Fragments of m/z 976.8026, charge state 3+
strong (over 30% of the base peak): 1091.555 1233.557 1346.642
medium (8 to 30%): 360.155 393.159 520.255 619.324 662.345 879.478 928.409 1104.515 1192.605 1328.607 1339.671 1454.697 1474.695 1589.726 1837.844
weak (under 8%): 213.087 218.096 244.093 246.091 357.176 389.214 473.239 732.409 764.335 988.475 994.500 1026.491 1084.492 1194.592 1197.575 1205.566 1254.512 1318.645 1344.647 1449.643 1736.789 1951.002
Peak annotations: 389.214 y4+, 520.255 y5+, 619.324 y6+, 732.409 y7+, 879.478 y8+, 994.500 y9+, 1091.555 y10+, 1192.605 y11+, 1339.671 y12+, 1454.697 y13+, 246.091 b2+, 393.159 b3+, 662.345 b5+, 1104.515 b9+, 1233.557 b10+, 1346.642 b11+, 1474.695 b12+, 1589.726 b13+, 1736.789 b14+, 1837.844 b15+, 218.096 a2+, 1205.566 a10+, 1318.645 a11+, 213.087 int(PD), 244.093 int(QD), 357.176 int(LQD), 360.155 int(PDF), 473.239 int(PDFI)
ID: NMFIRPTDEELQDFTPDFIVMNGAK, 99%
Elemental formula: C130H198N32O41S2
Calculated mass: 2927.3834 Da
Mass error: +0.9 ppm
Cleavages seen: 16 of 24
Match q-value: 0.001
From protein: Phosphoenolpyruvate carboxykinase (ATP) (pckA, A0A144KDG9)
Position in protein: 149-173
Order taken from the database: N1-M2, I4-R5, P6-E9, N22-K25

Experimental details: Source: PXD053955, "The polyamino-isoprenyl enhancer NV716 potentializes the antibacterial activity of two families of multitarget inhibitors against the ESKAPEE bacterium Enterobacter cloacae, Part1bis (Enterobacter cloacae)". Species of origin: Enterobacter cloacae. Sample conditions: strain: ATCC 23355; material: cell lysate; extract: streptavidin enrichment of click-labelled proteins. Proteins were digested with trypsin. MS instrument: Q Exactive Plus. The peak lists were processed by MaxQuant, which moves fragments of known charge to their 1+ m/z.